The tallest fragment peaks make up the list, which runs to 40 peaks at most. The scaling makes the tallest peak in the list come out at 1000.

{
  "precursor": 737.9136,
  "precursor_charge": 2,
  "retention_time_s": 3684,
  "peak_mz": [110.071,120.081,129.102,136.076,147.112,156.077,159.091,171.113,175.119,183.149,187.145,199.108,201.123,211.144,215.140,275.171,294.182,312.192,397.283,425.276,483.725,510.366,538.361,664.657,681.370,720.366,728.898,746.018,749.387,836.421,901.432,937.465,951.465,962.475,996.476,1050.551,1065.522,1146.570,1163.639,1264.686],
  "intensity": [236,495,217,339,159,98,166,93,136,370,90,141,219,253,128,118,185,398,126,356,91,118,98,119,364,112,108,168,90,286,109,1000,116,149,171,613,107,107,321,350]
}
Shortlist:
1. LPTLITSMETIGAK, probability 0.99
PTMs: none
Chemical formula: C65H115N15O21S
Monoisotopic mass: 1473.8113 Da
Error: +0.9 ppm
Intensity explained: 68%
Bonds covered: 9 of 13
Measured neutral mass: 1473.813 Da
Peak identities: [(147.112, "y1"), (275.171, "y3"), (749.387, "y7"), (836.421, "y8"), (937.465, "y9"), (1050.551, "y10"), (1163.639, "y11"), (1264.686, "y12"), (681.370, "y13++"), (211.144, "b2"), (312.192, "b3"), (425.276, "b4"), (538.361, "b5"), (129.102, "y1-H2O"), (201.123, "y2-NH3"), (294.182, "b3-H2O"), (183.149, "a2"), (397.283, "a4"), (510.366, "a5"), (171.113, "int IG"), (187.145, "int TL-CO"), (199.108, "int PT"), (215.140, "int TL")]

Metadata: Sample: Scophthalmus maximus. The sample: material: liver lipid droplets; time: 48 hours post-injection; treatment: PBS injection (control). Proteins were proteolysed with trypsin. Instrument = Q Exactive HF; fragmentation = HCD.